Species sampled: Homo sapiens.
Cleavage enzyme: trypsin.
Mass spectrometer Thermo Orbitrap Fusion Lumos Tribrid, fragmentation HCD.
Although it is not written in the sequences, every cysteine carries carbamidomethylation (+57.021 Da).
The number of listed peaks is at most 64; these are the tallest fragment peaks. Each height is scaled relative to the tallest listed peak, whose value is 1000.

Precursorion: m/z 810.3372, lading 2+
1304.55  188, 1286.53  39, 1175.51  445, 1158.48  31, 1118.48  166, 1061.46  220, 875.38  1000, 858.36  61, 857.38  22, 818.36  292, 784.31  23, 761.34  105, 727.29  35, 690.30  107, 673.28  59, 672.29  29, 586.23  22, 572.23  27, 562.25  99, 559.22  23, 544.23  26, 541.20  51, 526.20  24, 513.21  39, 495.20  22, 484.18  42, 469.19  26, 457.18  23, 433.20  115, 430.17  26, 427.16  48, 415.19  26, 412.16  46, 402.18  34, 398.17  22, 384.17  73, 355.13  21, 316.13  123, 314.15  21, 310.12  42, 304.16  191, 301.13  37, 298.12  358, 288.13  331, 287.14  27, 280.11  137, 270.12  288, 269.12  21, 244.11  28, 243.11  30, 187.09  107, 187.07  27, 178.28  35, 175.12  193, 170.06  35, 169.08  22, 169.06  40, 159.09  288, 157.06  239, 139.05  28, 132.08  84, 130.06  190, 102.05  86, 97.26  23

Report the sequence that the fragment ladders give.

The precursor ion (m/z 810.3372, charge 2+) has a neutral mass of 1618.660 Da.

y series, C-terminal end first, starting from the mass of water plus a proton (19.018):
y1 175.12: +156.10 = R
y2 304.16: +129.04 = E
y3 433.20: +129.04 = E
y4 562.25: +129.05 = E
y5 690.30: +128.05 = Q
y6 761.34: +71.04 = A
y7 818.36: +57.02 = G
y8 875.38: +57.02 = G
y9 1061.46: +186.08 = W
y10 1118.48: +57.02 = G
y11 1175.51: +57.03 = G
y12 1304.55: +129.04 = E
Between the last y ion and the whole peptide (MH+): 315.12 = possibly E + W (order not shown)

b series, read from the N-terminus, starting from a proton (1.007):
b2 316.13: +315.12 = possibly E + W (order not shown)
b(n) 559.22: +243.09 = possibly D + Q, or E + N, or G + W (order not shown)

Putting the steps together: <315.12>EGGWGGAQEEER. This is not a full sequence.

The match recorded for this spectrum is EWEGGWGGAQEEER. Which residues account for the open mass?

315.12: EW, 315.122 by calculation
The whole peptide comes to 1618.665 Da, against 1618.660 measured.

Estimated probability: 99%
Ion assignments: a1+ (102.05), imm W (159.09), internal-EG-H2O (169.06), y1+ (175.12), internal-EG (187.07), internal-GW (244.11), y2-NH3+ (287.14), a2+ (288.13), b2-H2O+ (298.12), internal-GGW (301.13), y2+ (304.16), internal-GGAQ (314.15), b2+ (316.13), y3-H2O+ (415.19), b3-H2O+ (427.16), internal-WEGG (430.17), y3+ (433.20), b4-H2O+ (484.18), b5-H2O+ (541.20), y4-H2O+ (544.23), b5+ (559.22), y4+ (562.25), y5-H2O+ (672.29), y5-NH3+ (673.28), y5+ (690.30), b6-H2O+ (727.29), y6+ (761.34), b7-H2O+ (784.31), y7+ (818.36), y8-H2O+ (857.38), y8-NH3+ (858.36), y8+ (875.38), y9+ (1061.46), y10+ (1118.48), y11-NH3+ (1158.48), y11+ (1175.51), y12-H2O+ (1286.53), y12+ (1304.55)